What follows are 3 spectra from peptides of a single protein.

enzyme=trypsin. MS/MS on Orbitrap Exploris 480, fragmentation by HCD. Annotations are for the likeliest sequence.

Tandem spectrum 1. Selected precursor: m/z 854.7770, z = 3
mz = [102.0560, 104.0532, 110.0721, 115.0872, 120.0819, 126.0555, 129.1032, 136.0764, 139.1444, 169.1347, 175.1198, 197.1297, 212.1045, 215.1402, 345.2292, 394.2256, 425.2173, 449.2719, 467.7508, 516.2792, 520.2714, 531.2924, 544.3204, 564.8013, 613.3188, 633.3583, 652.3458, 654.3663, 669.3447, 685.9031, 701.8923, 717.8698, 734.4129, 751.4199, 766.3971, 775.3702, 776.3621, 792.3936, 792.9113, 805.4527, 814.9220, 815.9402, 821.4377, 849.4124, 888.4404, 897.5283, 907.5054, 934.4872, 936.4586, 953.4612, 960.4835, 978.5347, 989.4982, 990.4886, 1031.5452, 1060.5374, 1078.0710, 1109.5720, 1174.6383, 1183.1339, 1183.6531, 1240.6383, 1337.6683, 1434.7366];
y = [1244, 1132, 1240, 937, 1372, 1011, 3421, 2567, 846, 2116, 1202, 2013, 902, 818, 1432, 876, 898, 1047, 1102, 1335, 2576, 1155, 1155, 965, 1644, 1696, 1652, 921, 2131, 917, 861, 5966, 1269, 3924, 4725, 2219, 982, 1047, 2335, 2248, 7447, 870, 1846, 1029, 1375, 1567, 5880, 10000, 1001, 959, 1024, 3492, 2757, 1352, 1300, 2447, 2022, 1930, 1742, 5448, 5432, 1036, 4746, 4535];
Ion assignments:
y1 +R 175.1198
y3 +YS 425.2173
y5 +NL 652.3458
y6 +V 751.4199
y8 +GV 907.5054
y9 +A 978.5347
y10 +M 1109.5720
y11 +M 1240.6383
y12 +P 1337.6683
y12++ 669.3447
y13 +P 1434.7366
y13++ 717.8698
y14++ +P 766.3971
y15++ +P 814.9220
b4 520.2714
b5 +I 633.3583
b6 +T 734.4129
b7 +A 805.4527
b8 +E 934.4872
b8++ 467.7508
b9 +P 1031.5452
b9++ 516.2792
b10++ +P 564.8013
b11++ +P 613.3188
b14++ +PMM 792.9113
b7-H2O++ 394.2256
b20-H2O++ 1060.5374
int. IT-H2O 197.1297
int. IT 215.1402
imm E 102.0560
imm M 104.0532
imm Y 136.0764
Plausible peptides:
1. KYDIITAEPPPPMMAGVVNLYSR - 99%

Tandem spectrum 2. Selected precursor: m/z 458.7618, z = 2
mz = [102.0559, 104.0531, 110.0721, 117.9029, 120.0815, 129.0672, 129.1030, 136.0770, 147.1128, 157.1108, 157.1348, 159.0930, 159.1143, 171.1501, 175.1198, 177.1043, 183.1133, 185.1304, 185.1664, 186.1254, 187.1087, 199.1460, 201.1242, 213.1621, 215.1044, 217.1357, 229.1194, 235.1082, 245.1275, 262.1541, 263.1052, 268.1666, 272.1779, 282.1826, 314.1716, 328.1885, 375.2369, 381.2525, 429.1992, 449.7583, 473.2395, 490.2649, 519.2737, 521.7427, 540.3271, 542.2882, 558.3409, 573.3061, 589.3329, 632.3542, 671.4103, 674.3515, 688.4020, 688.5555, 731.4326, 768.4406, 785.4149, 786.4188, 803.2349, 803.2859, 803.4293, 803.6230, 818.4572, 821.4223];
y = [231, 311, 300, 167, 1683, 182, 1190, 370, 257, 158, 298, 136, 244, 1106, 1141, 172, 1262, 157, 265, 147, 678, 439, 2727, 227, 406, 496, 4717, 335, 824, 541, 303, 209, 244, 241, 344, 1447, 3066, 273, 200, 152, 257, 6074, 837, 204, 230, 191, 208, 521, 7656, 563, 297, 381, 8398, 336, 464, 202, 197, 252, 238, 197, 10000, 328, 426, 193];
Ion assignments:
y1 +R 175.1198
y2 +S 262.1541
y3 +I 375.2369
y4 +D 490.2649
y5 +V 589.3329
y6 +V 688.4020
y7 +D 803.4293
b2 +ID 229.1194
b3 +V 328.1885
b5 +VD 542.2882
y1-H2O 157.1108
y2-NH3 245.1275
y4-NH3 473.2395
y7-H2O 785.4149
a2 201.1242
parent-H2O++ 449.7583
int. VV-CO 171.1501
int. DV-CO 187.1087
int. VV 199.1460
int. DV 215.1044
int. DVV 314.1716
int. DVVD 429.1992
Plausible peptides:
1. IDVVDISR - 99%

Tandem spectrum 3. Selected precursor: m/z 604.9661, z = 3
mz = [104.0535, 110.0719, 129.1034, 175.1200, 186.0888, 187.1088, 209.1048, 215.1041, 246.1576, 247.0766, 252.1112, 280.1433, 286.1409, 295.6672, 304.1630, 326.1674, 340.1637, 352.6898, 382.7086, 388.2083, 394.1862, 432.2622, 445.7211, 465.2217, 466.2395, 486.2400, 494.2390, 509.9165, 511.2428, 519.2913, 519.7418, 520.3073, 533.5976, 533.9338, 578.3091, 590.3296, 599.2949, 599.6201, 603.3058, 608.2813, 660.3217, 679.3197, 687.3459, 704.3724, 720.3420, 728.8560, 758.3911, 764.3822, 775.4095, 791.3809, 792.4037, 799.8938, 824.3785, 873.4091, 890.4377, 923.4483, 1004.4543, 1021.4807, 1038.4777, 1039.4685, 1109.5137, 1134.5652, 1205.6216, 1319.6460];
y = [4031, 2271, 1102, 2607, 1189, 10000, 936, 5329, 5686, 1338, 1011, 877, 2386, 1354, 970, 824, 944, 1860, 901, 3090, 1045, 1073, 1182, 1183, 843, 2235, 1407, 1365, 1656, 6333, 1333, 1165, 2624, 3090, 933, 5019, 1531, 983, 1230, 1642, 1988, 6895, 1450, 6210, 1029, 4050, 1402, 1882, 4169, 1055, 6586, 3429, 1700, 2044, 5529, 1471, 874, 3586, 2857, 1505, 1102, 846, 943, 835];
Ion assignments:
y1 +R 175.1200
y2 +E 304.1630
y3 +K 432.2622
y4 +S 519.2913
y5 +A 590.3296
y5++ 295.6672
y6 +N 704.3724
y6++ 352.6898
y7 +A 775.4095
y7++ 388.2083
y8 +D 890.4377
y8++ 445.7211
y9 +M 1021.4807
y9++ 511.2428
y10 +L 1134.5652
y11++ +A 603.3058
y12 +N 1319.6460
y12++ 660.3217
y13++ +H 728.8560
y14++ +A 764.3822
y14+++ 509.9165
y15++ +A 799.8938
y15+++ 533.5976
b2 +DV 215.1041
b3 +A 286.1409
b5 +AH 494.2390
b6 +N 608.2813
b7 +A 679.3197
b7++ 340.1637
b8 +L 792.4037
b9 +M 923.4483
b10 +D 1038.4777
b10++ 519.7418
b11 +A 1109.5137
y6-NH3 687.3459
y7-NH3 758.3911
y8-NH3 873.4091
y9-NH3 1004.4543
y13-NH3++ 720.3420
y15-NH3++ 791.3809
a2 187.1088
int. NA 186.0888
int. AH 209.1048
int. MD 247.0766
int. HN 252.1112
int. AAH 280.1433
int. AAHN 394.1862
imm M 104.0535
imm H 110.0719
y15+++ isotope 533.9338
Plausible peptides:
1. DVAAHNALMDANASKER - 99%

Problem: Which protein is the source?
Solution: Spermidine synthase (C3Y92_11250, A0A4P6HMC1, Solidesulfovibrio carbinolicus).

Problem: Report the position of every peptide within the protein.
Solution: IDVVDISR (564-571), KYDIITAEPPPPMMAGVVNLYSR (611-633), DVAAHNALMDANASKER (770-786).

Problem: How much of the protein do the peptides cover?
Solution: 48 of 957 amino acid residues (5%).